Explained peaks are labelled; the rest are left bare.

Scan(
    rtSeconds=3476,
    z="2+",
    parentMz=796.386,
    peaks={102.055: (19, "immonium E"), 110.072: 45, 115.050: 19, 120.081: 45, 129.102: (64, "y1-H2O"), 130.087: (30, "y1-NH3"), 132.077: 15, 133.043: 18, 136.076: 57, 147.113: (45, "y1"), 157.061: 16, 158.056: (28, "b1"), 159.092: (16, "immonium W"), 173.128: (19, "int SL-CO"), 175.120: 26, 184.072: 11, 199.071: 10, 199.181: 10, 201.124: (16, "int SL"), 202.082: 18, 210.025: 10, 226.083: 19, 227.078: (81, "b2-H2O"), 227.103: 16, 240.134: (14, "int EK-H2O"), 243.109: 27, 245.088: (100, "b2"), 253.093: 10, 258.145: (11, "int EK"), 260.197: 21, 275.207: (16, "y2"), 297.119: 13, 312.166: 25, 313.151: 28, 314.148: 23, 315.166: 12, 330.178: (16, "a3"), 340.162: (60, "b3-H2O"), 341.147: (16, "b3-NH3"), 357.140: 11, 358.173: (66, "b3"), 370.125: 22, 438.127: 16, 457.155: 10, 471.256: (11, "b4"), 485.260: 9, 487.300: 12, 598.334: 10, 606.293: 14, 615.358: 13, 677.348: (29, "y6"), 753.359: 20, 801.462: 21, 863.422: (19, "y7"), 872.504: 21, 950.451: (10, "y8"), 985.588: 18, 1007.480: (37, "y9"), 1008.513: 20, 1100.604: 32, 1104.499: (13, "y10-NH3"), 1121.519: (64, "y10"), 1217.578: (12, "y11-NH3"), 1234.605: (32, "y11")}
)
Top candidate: (carb)-NSLLNGSWGSEEKK 99%
PTMs: carbamylation on the N-terminus
Formula: C67H106N20O25
Calculated monoisotopic mass: 1590.7638 Da
Protein: Galectin-4 (LGALS4, P56470)
Observed mass: 1590.757 Da
Residues whose order the peaks leave open: G9-E12

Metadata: Source organism: Homo sapiens. Cleavage enzyme: trypsin. How were the ions fragmented? By HCD.